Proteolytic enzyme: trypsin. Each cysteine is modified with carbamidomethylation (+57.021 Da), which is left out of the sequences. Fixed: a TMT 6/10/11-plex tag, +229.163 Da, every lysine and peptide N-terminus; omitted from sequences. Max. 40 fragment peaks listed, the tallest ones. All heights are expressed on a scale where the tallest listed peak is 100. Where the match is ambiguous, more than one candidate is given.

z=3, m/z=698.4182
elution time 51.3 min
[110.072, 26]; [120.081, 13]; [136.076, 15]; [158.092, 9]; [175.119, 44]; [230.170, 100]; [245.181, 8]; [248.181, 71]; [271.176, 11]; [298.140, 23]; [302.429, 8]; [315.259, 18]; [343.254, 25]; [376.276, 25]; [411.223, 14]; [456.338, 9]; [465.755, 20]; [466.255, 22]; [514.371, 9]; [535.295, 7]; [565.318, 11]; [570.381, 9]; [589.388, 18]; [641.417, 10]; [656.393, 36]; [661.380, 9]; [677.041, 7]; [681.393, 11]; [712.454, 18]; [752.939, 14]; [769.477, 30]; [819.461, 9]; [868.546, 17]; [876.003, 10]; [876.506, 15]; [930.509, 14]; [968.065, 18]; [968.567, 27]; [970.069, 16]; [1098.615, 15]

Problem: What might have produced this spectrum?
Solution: ILNAAPVVRPEDNVK - firm

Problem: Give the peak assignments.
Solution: 376.276 y1 +K, 589.388 y3 +NV, 930.509 y6 +PED, 465.755 y6++, 819.461 y13++, 876.003 y14++ +L, 343.254 b1 +I, 456.338 b2 +L, 570.381 b3 +N, 641.417 b4 +A, 712.454 b5 +A, 752.939 b12++, 535.295 y7-NH3++, 315.259 a1, 230.170 tag ion, 466.255 y6++ isotope, 876.506 y14++ isotope

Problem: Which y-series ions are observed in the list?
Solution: y1, y3, y6, y13 and y14.

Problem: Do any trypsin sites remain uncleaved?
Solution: No.